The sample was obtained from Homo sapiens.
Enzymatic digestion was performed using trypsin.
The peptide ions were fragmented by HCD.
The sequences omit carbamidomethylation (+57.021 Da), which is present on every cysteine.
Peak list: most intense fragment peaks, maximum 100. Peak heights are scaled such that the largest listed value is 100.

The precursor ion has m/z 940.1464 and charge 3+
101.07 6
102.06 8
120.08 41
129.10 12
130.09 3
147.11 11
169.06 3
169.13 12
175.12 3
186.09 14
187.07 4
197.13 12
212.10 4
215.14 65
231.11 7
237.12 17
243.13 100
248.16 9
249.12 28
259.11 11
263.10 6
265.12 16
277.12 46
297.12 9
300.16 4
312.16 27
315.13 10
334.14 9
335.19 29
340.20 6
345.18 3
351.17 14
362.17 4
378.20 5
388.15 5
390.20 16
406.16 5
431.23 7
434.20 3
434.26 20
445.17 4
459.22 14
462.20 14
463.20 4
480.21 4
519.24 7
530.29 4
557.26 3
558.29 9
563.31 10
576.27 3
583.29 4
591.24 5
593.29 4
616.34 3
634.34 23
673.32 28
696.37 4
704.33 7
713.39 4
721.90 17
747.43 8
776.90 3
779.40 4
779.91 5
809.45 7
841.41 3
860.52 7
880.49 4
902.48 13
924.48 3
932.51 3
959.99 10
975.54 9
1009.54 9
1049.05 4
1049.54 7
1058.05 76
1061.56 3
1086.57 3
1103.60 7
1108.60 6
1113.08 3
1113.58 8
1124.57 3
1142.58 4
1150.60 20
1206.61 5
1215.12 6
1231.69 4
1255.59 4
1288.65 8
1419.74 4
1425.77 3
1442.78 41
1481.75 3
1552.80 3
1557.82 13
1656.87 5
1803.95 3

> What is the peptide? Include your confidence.
#1 IEFEGQPVDFVDPNKQN[Deamidated]LIAEVSTK	confident

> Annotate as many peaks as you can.
imm. Q	101.07
imm. E	102.06
imm. F	120.08
y1-H2O	129.10
y1-NH3	130.09
y1	147.11
int(EG-H2O)	169.06
int(PV-CO)	169.13
int(GQ)	186.09
int(EG)	187.07
int(PV)	197.13
int(PN)	212.10
a2	215.14
b2	243.13
y2	248.16
int(EF-CO)	249.12
int(EF-H2O)	259.11
int(DF)	263.10
int(EF)	277.12
int(EGQ-H2O)	297.12
int(AEV)	300.16
int(PVD)	312.16
int(EGQ)	315.13
int(FEG)	334.14
y3	335.19
int(PNK)	340.20
int(VDF)	362.17
int(EFE-H2O)	388.15
b3	390.20
int(EFE)	406.16
y4	434.26
int(PVDF)	459.22
int(FEGQ)	462.20
b4	519.24
int(PVDFV)	558.29
y5	563.31
b5	576.27
int(PNKQN[Deamidated])	583.29
y11++	616.34
y6	634.34
int(PVDFVD)	673.32
int(PNKQN[Deamidated]L)	696.37
b6	704.33
y13-NH3++	713.39
y13++	721.90
y7	747.43
y14++	779.40
y8	860.52
y16++	902.48
y17++	959.99
y9	975.54
y18++	1009.54
y19-H2O++	1049.05
y19-NH3++	1049.54
y19++	1058.05
y10-NH3	1086.57
y10	1103.60
y20-H2O++	1113.08
y20-NH3++	1113.58
y21++	1150.60
y22-NH3++	1206.61
y22++	1215.12
y11	1231.69
y23++	1288.65
y13-NH3	1425.77
y13	1442.78
y14	1557.82
y15	1656.87
y16	1803.95

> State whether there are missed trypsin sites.
Missed cleavage count: 1; located after K15.